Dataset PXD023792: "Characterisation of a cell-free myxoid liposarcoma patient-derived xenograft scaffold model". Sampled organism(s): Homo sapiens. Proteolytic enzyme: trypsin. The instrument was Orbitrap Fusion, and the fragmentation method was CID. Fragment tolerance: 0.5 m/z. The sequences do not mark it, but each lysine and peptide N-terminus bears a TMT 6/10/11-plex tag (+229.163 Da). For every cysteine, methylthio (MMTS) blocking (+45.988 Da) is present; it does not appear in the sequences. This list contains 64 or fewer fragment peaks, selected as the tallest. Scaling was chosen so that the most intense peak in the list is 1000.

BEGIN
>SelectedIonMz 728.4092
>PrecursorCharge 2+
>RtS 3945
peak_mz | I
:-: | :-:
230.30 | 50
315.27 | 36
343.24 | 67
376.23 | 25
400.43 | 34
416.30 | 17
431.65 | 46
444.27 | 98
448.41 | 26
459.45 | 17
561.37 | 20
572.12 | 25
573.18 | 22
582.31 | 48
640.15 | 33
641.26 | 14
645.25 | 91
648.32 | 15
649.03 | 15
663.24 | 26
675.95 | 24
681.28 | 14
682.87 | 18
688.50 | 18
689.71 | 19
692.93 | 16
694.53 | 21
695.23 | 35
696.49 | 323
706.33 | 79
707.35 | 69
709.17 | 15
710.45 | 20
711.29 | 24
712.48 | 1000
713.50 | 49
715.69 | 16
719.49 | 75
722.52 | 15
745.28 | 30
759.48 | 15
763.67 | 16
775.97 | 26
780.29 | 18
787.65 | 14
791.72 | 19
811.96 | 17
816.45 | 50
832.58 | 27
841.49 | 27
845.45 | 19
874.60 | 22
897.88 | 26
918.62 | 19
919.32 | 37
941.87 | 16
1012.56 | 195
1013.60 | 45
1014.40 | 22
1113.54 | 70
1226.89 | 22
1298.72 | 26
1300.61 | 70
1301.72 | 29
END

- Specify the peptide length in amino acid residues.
  Peptide length = 9 residues.

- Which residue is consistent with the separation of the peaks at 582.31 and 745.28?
  The match is tyrosine (Y): gap 162.97, residue mass 163.06.

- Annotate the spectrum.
  315.27  a1
343.24  b1
376.23  y1
416.30  a2
444.27  b2
582.31  y3
719.49  precursor-H2O^2+
745.28  y4
816.45  y5
874.60  b6
1012.56  y7
1013.60  y7 isotope
1113.54  y8

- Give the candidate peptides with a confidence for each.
  - LTPVAYGCK	confident, 99%

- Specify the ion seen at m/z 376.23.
  That's y1 at m/z 376.23, in other words the last residue (K), charge 1+.

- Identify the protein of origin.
  6-phosphofructo-2-kinase/fructose-2,6-bisphosphatase 1 (PFKFB1, P16118), residues 425 to 433 (not unique: other genes encoding it, 2).

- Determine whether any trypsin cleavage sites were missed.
  None.

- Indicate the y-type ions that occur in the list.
  y1, y3, y4, y5, y7 and y8.